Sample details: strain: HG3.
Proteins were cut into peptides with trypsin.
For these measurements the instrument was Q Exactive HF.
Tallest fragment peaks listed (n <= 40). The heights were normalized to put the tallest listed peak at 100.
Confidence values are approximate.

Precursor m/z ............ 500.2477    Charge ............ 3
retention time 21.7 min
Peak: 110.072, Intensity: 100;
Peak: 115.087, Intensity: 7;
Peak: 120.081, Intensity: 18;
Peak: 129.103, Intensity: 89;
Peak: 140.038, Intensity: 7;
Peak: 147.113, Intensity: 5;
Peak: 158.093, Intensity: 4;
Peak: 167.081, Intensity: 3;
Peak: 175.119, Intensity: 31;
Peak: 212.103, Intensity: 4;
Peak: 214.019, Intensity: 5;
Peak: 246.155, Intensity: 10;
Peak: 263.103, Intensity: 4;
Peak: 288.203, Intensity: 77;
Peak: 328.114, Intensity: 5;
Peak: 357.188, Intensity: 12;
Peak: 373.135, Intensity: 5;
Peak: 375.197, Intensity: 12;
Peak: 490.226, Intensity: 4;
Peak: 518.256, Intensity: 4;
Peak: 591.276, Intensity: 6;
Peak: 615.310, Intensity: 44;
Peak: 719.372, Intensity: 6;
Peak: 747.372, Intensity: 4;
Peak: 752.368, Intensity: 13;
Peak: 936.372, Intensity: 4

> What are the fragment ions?
H immonium 110.07, F immonium 120.08, y1-NH3 158.09, y1 175.12, internal-FD 263.10, y2 288.20, internal-PDD 328.11, internal-DEAG 373.14, y4 518.26, b5 591.28, y5 615.31, a7 719.37, b7 747.37, y6 752.37

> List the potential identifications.
KFDEAGVHPDDIR
Match confidence: 0.99
Other candidates: none

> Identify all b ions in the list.
b5 and b7.

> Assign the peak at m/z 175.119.
m/z 175.119: y1, the last residue (R), charge 1+.

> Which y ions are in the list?
y1, y2, y4, y5 and y6.